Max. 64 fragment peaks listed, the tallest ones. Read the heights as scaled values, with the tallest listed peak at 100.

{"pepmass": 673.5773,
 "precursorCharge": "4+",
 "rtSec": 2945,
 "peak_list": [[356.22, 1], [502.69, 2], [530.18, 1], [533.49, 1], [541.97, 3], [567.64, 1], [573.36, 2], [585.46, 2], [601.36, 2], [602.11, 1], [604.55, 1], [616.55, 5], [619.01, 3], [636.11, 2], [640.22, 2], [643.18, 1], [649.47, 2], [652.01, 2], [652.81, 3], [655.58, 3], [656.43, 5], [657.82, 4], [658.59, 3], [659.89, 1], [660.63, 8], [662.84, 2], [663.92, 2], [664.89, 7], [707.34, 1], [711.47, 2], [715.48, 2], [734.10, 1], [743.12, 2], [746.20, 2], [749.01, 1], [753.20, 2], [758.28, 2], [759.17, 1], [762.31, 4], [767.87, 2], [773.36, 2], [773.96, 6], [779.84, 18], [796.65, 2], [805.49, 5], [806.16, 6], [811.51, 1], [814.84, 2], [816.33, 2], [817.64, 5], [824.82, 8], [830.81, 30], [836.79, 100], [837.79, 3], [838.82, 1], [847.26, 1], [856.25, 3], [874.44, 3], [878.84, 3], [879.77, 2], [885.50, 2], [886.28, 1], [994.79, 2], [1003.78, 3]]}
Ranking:
- ALGNPDHEFTSYGTGNKDTLDTIPK | confident, 99%
Modifications: none; Error: -0.9 ppm; Explained intensity: 41%; Cleavages seen: 4 of 24; Protein match: Insulin-degrading enzyme (CGI_10018507, K1R5G5); Protein's organism: Magallana gigas; Observed mass: 2690.280 Da; Order taken from the database: A1-L2, G3-N4, P5-T10, S11-L20, D21-K25
Fragment matches:
y23³⁺ 836.79
y21³⁺ 779.84
y15²⁺ 805.49
y5 573.36
y8-NH3 885.50

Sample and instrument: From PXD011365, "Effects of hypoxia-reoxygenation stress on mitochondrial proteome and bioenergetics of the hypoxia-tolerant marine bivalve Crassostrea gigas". The biological source of the sample is Magallana gigas. Recorded for this sample: material: gill mitochondria. Digestion protease: trypsin. Fragmentation was carried out by CID. The fragment scans are low resolution (about ±0.5 m/z).